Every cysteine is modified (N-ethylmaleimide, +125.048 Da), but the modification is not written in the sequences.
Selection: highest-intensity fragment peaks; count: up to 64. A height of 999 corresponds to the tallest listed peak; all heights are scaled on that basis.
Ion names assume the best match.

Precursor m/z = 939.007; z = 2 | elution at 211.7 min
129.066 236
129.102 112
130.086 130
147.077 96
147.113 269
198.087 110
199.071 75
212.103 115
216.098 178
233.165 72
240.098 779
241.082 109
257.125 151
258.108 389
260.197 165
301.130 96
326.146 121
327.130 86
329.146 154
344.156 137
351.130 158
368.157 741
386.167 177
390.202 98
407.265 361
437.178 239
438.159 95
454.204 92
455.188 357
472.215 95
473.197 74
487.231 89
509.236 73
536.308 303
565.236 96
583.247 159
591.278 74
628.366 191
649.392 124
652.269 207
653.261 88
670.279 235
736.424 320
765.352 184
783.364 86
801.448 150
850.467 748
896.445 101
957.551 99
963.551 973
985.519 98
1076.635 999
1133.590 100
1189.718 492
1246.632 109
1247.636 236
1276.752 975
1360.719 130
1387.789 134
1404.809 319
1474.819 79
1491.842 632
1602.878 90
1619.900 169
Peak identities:
147.113,y1
260.197,y2
407.265,y3
536.308,y4
649.392,y5
736.424,y6
850.467,y7
963.551,y8
1076.635,y9
1189.718,y10
1276.752,y11
1404.809,y12
1491.842,y13
1619.900,y14
258.108,b2
386.167,b3
473.197,b4
129.102,y1-H2O
130.086,y1-NH3
1387.789,y12-NH3
1474.819,y13-NH3
1602.878,y14-NH3
801.448,y14-H2O++
240.098,b2-H2O
241.082,b2-NH3
368.157,b3-H2O
455.188,b4-H2O
583.247,b5-H2O
670.279,b6-H2O
783.364,b7-H2O
896.445,b8-H2O
198.087,int(QS-H2O)
216.098,int(QS)
257.125,int(QQ)
326.146,int(QQS-H2O)
344.156,int(QQS)
390.202,int(LEF)
472.215,int(QQSQ)
Ranking: {"EQQSQSLLLNSLEFIK": "99%"}
PTMs: none
Chemical formula: C83H137N21O28
Calculated mass: 1875.9942 Da
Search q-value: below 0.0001
Protein match: Nucleoprotein TPR (Mgtor, A1Z8P9)

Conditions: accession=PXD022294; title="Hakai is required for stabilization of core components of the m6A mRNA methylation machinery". The specimen is from Drosophila melanogaster. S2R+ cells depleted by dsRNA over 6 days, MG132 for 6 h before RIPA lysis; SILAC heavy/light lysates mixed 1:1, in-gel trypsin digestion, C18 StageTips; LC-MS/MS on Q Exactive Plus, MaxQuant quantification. Conditions of this sample: strain: S2R+; material: cells; genotype: control knockdown (lacZ dsRNA). The protein sample was treated with trypsin for digestion. MS instrument: Q Exactive Plus | fragmentation: HCD.